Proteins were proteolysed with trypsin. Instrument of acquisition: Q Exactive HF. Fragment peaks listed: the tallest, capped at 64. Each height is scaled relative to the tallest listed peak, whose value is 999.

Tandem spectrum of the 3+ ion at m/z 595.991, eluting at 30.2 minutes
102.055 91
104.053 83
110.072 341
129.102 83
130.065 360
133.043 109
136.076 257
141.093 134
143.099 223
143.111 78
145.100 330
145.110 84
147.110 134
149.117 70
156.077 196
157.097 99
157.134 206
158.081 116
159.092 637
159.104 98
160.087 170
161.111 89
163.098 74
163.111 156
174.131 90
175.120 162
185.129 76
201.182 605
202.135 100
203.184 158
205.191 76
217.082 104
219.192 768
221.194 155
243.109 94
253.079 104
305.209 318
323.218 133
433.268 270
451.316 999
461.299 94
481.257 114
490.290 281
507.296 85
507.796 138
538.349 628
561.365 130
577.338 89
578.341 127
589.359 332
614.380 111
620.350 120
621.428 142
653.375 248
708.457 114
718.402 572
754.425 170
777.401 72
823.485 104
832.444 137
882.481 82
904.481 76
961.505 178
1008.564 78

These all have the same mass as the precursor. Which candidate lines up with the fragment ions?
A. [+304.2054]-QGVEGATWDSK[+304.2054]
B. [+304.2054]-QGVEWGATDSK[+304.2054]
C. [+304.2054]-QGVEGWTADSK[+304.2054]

Answer: B

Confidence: high
Interpreted peaks:
- imm. E, 102.055
- imm. W, 159.092
- whole tag, 305.209
- b1, 433.268
- y1, 451.316
- b2, 490.290
- y2, 538.349
- a3, 561.365
- b3, 589.359
- y3, 653.375
- b4, 718.402
- y4, 754.425
- y6, 882.481
- b5, 904.481
- b6, 961.505